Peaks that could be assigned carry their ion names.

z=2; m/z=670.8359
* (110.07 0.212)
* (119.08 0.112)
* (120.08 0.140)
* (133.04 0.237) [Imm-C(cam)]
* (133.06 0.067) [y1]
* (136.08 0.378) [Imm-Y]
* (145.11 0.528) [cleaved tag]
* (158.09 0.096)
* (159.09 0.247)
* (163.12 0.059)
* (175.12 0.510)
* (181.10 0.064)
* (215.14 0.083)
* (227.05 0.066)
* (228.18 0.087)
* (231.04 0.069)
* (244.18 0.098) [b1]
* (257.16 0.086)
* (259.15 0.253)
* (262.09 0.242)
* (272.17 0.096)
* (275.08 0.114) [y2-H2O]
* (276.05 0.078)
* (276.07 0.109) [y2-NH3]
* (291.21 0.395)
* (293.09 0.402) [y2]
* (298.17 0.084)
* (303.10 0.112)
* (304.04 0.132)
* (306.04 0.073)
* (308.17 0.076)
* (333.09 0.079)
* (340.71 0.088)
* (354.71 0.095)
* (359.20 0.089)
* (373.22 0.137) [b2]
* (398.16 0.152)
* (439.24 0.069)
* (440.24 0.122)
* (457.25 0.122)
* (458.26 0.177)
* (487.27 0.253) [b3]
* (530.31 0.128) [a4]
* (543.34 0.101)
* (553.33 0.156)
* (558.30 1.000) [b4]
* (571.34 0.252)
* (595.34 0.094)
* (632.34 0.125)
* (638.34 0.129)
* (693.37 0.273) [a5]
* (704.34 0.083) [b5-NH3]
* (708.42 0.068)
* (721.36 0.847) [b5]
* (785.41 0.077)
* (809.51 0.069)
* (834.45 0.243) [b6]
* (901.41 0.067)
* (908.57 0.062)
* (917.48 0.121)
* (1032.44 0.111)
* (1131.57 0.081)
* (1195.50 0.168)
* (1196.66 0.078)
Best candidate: [+144.1021]-VENAYILTC[+57.0215]N - 0.99
Modifications: an iTRAQ 4-plex tag on the N-terminus and carbamidomethylation on C9
Molecular formula: C55[13C]3H93N14[15N]O19S
Precursor error: +0.6 ppm
Share of listed intensity explained: 44%
Backbone bonds with an ion: 8 of 9
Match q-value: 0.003
Protein match: T-complex protein 1 subunit zeta (Cct6a, P80317)
Organism: Mus musculus
Measured neutral mass: 1339.657 Da
Cleavage: one end was not made by the enzyme

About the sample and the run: The sample derives from Mus musculus. Experimental condition: material: sperm; itraq mix: Cmtm4 knockout and wild type. Peptides were produced with trypsin as the protease. Spectrometer: Q Exactive.